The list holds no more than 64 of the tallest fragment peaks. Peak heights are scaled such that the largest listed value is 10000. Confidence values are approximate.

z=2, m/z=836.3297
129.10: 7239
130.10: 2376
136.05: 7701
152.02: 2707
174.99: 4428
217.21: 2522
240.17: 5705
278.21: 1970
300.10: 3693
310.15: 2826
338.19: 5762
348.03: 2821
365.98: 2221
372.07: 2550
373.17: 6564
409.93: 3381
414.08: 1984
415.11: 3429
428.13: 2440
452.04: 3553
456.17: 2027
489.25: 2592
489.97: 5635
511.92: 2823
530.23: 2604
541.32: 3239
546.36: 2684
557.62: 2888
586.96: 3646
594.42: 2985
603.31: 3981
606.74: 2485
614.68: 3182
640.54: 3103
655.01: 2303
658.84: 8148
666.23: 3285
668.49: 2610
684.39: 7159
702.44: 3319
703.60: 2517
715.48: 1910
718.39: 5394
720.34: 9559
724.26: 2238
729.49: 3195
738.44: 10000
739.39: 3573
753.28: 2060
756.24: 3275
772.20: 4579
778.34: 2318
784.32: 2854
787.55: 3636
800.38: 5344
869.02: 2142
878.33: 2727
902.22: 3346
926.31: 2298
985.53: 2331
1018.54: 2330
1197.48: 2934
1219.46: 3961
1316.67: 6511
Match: EKPDS(+79.97)DDSDGENKR (50%); else EKPDSDDS(+79.97)DGENKR (45%)
Measured neutral mass: 1670.645 Da
Fragment annotation (top candidate): 174.99 -> y1+ | 546.36 -> y4+ | 603.31 -> y5+ | 718.39 -> y6+ | 1219.46 -> y11-H3PO4+ | 1316.67 -> y12-H3PO4+ | 240.17 -> b2-H2O+ | 338.19 -> b3-NH3+ | 724.26 -> a6+ | 926.31 -> a8+ | 787.55 -> p-H3PO4++

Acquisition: organism=Mus musculus. MS used: Orbitrap Fusion Lumos. Fragment m/z values are accurate only to about 0.5.